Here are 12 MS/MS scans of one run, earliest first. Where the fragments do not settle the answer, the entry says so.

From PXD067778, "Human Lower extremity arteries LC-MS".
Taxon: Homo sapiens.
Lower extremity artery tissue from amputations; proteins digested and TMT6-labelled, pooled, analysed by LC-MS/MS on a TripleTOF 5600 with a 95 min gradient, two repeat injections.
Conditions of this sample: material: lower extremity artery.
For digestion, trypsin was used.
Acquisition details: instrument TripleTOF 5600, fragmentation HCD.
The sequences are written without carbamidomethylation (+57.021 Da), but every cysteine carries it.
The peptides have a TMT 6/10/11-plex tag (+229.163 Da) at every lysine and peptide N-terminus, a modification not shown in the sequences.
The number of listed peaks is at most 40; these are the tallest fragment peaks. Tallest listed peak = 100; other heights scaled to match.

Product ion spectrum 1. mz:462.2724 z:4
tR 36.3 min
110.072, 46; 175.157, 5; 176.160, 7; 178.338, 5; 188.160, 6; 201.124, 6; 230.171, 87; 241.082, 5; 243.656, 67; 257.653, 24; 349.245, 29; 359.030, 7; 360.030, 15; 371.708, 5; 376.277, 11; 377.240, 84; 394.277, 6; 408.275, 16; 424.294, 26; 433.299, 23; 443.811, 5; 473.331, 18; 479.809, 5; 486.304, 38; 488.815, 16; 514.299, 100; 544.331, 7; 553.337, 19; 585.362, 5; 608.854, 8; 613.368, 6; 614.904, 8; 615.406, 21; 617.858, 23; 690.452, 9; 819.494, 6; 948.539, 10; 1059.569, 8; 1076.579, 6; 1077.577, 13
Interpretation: not identified

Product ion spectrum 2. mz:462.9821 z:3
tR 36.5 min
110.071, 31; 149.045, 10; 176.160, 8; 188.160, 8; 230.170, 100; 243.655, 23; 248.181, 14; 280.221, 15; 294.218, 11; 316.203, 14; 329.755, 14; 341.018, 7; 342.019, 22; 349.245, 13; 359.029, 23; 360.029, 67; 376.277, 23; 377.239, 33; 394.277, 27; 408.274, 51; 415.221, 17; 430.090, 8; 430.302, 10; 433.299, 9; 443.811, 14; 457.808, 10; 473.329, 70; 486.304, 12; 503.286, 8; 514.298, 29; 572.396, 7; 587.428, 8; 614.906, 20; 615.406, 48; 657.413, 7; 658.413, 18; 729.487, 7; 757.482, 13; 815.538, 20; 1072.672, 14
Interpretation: not identified

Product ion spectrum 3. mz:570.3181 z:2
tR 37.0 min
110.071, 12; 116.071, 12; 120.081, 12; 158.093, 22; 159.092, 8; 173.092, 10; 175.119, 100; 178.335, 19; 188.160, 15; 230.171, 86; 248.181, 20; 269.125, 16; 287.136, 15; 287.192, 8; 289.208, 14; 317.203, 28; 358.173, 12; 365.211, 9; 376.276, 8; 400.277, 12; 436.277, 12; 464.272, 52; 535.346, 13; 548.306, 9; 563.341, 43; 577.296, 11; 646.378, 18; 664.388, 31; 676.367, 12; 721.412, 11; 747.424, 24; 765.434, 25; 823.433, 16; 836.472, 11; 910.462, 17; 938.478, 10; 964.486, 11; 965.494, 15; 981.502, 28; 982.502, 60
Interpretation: unknown

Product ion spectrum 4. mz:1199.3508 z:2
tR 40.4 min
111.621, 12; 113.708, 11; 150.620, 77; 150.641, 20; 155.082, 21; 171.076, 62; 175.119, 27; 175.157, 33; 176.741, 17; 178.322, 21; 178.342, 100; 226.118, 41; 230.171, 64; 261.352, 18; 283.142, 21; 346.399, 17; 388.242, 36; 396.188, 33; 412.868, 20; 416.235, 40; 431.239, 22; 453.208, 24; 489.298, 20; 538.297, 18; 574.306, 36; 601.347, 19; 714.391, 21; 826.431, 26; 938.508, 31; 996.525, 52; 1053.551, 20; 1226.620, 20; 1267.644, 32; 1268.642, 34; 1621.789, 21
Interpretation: no reliable match

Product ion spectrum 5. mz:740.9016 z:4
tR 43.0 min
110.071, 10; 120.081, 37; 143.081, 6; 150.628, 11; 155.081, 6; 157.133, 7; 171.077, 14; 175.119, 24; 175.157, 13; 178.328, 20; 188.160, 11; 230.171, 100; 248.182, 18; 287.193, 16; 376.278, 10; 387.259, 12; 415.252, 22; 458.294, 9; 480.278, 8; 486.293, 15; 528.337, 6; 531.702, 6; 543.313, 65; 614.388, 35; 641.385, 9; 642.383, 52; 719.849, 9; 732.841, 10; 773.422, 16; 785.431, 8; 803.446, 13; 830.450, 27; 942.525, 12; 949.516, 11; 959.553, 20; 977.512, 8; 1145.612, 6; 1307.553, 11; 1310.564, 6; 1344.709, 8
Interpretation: no confident match

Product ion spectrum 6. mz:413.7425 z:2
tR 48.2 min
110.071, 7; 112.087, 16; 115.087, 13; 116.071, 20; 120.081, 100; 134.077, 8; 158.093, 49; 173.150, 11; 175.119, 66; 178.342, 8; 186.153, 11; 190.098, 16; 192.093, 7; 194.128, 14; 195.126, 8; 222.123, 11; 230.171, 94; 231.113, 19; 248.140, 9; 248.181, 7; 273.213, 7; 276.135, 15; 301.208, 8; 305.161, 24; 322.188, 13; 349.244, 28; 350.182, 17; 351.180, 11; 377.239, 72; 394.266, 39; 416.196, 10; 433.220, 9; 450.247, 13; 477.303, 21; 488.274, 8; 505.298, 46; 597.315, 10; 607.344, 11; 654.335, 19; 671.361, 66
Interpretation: GGPPGGR
Chance of being right: 30%
What each peak is: 112.087 = immonium R-17, 158.093 = y1-17, 175.119 = y1, 230.171 = cleaved tag

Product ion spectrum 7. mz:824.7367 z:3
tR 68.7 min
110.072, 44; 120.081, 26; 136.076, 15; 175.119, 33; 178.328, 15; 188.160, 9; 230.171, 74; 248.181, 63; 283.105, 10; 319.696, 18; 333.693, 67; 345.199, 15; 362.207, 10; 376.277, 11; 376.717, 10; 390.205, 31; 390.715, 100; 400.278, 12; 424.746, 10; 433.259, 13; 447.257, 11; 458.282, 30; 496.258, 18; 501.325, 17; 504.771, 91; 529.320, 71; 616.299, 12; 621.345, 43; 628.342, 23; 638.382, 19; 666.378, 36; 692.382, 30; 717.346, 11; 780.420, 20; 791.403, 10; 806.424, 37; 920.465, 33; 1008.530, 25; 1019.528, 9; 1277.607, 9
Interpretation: no peptide assigned
Several fragments fit a peptide of similar m/z: DLYANNVLSGGTTM[+15.9949]YPGIADR (3+), giving 175.119 = y1, 458.282 = b2, 621.345 = b3, 628.342 = y6, 692.382 = b4, 791.403 = y7, 806.424 = b5, 920.465 = b6

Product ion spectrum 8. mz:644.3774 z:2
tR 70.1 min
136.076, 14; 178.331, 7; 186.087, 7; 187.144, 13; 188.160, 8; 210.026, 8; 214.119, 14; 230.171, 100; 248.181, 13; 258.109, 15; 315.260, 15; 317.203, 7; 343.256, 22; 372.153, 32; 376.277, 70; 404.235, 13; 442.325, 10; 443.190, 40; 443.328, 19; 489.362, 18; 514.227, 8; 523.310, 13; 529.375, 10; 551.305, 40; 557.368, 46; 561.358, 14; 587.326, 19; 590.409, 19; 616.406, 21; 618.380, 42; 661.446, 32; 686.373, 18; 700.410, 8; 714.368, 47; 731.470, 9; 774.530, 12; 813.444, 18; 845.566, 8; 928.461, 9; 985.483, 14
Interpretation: no reliable match

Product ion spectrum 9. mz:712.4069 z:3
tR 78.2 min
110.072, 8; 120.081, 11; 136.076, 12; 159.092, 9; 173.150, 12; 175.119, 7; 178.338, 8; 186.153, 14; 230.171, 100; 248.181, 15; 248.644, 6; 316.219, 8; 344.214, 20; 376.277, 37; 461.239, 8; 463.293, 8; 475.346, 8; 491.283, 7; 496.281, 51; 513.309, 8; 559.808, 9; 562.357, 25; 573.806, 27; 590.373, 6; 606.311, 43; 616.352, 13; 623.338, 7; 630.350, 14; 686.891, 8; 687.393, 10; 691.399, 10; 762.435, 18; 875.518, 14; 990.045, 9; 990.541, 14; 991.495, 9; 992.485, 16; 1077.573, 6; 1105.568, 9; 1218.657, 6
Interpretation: no peptide assigned

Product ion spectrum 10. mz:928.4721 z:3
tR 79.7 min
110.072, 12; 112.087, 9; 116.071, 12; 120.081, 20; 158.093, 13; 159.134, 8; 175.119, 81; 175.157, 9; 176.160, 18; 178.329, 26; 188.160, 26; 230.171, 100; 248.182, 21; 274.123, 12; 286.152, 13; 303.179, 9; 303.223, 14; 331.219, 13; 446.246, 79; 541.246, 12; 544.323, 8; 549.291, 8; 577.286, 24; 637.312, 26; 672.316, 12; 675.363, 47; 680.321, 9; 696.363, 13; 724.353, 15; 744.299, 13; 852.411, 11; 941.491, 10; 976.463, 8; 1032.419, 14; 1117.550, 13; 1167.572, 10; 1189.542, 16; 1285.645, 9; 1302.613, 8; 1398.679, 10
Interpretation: none found

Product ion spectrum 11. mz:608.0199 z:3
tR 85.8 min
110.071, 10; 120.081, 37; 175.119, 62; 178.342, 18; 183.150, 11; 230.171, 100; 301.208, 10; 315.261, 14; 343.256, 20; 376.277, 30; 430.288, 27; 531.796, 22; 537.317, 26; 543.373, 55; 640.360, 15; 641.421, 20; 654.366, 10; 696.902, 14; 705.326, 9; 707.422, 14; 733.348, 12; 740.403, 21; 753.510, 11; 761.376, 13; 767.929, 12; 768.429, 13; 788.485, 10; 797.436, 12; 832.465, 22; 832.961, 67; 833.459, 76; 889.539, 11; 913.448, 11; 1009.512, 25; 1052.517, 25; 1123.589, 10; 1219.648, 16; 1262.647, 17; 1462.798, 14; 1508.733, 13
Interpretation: unidentified

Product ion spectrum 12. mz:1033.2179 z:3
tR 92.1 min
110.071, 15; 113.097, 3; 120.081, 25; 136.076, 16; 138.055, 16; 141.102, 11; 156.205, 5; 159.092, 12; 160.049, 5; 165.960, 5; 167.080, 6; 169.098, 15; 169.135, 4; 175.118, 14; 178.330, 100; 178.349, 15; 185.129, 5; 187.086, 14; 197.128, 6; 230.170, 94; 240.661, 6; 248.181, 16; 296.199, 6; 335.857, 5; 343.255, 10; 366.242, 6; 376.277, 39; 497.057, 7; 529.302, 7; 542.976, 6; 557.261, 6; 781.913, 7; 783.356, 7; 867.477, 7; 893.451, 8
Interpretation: no confident match